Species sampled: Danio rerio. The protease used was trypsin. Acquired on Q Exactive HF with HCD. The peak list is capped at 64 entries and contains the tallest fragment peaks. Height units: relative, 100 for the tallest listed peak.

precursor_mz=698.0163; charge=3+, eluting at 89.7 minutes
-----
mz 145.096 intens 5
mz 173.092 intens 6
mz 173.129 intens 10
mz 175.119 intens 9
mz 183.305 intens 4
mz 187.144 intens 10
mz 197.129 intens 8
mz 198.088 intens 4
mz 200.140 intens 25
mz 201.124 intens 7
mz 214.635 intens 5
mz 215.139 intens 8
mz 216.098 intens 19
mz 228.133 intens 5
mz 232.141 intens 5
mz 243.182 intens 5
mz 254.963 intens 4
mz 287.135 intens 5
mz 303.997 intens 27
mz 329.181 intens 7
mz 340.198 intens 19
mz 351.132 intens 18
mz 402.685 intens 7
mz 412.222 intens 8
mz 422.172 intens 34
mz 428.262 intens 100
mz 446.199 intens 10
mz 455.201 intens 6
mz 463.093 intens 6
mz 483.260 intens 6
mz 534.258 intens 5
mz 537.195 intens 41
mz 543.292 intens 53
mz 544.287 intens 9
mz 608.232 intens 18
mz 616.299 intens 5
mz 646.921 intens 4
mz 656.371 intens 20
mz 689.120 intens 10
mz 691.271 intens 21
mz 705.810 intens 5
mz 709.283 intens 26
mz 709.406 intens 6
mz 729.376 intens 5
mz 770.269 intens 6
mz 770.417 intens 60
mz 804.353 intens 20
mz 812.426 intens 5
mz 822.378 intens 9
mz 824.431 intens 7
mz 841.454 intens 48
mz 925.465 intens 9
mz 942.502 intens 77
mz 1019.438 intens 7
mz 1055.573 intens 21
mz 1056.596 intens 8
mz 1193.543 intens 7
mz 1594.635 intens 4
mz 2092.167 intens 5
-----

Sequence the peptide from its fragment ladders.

The precursor has m/z 698.0163 and charge 3+, which gives a neutral mass of 2091.027 Da.

From the C-terminus, the y series, with water plus one proton (19.018) as its origin:
y1 175.119: +156.101 = R
y2 232.141: +57.022 = G
y4 428.262: +196.121 = a gap that could be P + V
y5 543.292: +115.030 = D
y6 656.371: +113.079 = L/I
y7 770.417: +114.046 = N
y8 841.454: +71.037 = A
y9 942.502: +101.048 = T
y10 1055.573: +113.071 = L/I
From the last y ion to the intact peptide (MH+): 1036.46 = a gap that this step does not resolve

Beginning at a proton (1.007), read the b ions from the N-terminus:
b2 200.140: +199.133 = a gap that could be A + K
b3 351.132: +150.992 = C(+47.98)
b4 422.172: +71.040 = A
b5 537.195: +115.023 = D
b6 608.232: +71.037 = A
b7 709.283: +101.051 = T
b8 822.378: +113.095 = L/I

Across the two ladders, b 822.378 to the complement of y 1055.573: 215.09 = a gap that could be N + T, or Q + S

That gives [199.133]C[Trioxidation]ADATL[215.09]LTANLD[196.121]GR; these steps do not settle the rest. Leu and Ile weigh the same, so both are written L.

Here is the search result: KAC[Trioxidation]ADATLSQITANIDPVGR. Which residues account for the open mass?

KA weighs 199.132, for the gap of 199.133.
SQ weighs 215.091, for the gap of 215.09.
PV weighs 196.121, for the gap of 196.121.
Peptide mass: 2091.027 Da (calculated).

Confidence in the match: 85%
Annotated peaks: y1 175.119, y2 232.141, y4 428.262, y4++ 214.635, y5 543.292, y6 656.371, y7 770.417, y8 841.454, y9 942.502, y10 1055.573, b2 200.140, b3 351.132, b4 422.172, b5 537.195, b6 608.232, b7 709.283, b8 822.378, b9++ 455.201, y8-NH3 824.431, y8-H2O++ 412.222, y9-NH3 925.465, b7-H2O 691.271, b8-H2O 804.353, b8-H2O++ 402.685, b9-H2O++ 446.199, b10-H2O 1019.438, AT-CO internal 145.096, AT internal 173.092, LS-CO internal 173.129, TL-CO internal 187.144, PV internal 197.129, SQ-H2O internal 198.088, LS internal 201.124, TL internal 215.139, SQ internal 216.098, NI internal 228.133, TAN internal 287.135, LSQ internal 329.181